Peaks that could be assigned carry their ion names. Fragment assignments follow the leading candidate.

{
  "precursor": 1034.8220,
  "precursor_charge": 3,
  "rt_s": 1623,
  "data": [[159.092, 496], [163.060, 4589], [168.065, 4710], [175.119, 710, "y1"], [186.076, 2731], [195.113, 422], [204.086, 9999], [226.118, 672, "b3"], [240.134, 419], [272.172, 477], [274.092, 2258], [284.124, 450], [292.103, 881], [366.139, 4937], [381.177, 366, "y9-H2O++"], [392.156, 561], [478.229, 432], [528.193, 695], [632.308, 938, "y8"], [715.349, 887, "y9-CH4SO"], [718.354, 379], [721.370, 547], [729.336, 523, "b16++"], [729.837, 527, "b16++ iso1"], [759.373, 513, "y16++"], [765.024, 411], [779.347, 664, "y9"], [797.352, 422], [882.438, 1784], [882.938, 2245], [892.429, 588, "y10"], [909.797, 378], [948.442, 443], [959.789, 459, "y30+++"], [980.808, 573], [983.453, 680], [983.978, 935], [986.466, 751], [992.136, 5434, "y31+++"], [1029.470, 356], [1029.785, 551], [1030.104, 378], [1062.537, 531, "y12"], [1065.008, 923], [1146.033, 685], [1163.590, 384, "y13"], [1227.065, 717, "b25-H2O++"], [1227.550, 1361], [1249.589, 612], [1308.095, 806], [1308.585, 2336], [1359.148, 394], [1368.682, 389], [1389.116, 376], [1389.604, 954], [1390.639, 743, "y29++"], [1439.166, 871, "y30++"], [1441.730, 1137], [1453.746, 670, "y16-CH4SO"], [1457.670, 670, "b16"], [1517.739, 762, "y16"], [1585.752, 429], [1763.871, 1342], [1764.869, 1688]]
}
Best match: GAPPPGEPGLSHSGSEQPEQTGLLM(+15.99)GGASGGAR
Probability correct: 90%
PTMs: oxidation on M25 | Calculated monoisotopic mass: 3101.4472 Da | Matched intensity: 23% | Backbone bonds with an ion: 11 of 32 | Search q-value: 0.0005 | Observed mass: 3101.444 Da

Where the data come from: Cleavage enzyme: trypsin. Ion dissociation was performed by HCD.